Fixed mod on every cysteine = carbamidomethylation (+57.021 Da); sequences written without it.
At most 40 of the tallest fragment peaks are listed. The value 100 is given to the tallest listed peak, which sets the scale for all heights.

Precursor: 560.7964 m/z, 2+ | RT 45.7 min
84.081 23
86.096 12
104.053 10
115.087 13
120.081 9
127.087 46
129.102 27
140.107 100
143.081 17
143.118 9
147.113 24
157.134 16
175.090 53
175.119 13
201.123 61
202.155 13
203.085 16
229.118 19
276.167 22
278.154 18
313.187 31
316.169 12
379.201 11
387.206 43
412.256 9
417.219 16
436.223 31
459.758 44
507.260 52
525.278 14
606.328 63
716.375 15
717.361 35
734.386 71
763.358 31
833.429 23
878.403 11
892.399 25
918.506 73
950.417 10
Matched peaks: 147.113 y1 +K | 278.154 y2 +M | 379.201 y3 +T | 436.223 y4 +G | 507.260 y5 +A | 606.328 y6 +V | 734.386 y7 +Q | 918.506 y8 +K(prop) | 459.758 y8++ | 525.278 y9++ +M | 203.085 b2 +AM | 387.206 b3 +K(prop) | 129.102 y1-H2O | 716.375 y7-H2O | 717.361 y7-NH3 | 175.090 a2 | 313.187 int K(prop)Q | 316.169 int MK(prop) | 412.256 int K(prop)QV | 84.081 imm(K-NH3) | 104.053 imm(M)
Ranked matches:
- AMK(prop)QVAGTMK: highly likely
Theoretical neutral mass: 1119.5780 Da
Error: +0.2 ppm
Explained intensity: 59%
Bond coverage: 9 of 9
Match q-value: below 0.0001
Source protein: ATP synthase F(1) complex subunit alpha, mitochondrial (ATP5F1A, P25705)
Protein's organism: Homo sapiens
Observed mass: 1119.578 Da
Order not fixed by the main ion series: none

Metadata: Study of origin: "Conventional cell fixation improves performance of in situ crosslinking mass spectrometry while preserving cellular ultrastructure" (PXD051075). Organisms in this study: Escherichia coli and Homo sapiens. Conditions of this sample: strain: A549; material: cells; treatment: 4% formaldehyde fixation; dose: 1 mM labeling reagent; time: 30 min labeling; medium: Ham's F-12K with 10% FBS. Peptides were produced with trypsin as the protease. Recorded with HCD fragmentation (instrument: Orbitrap Eclipse).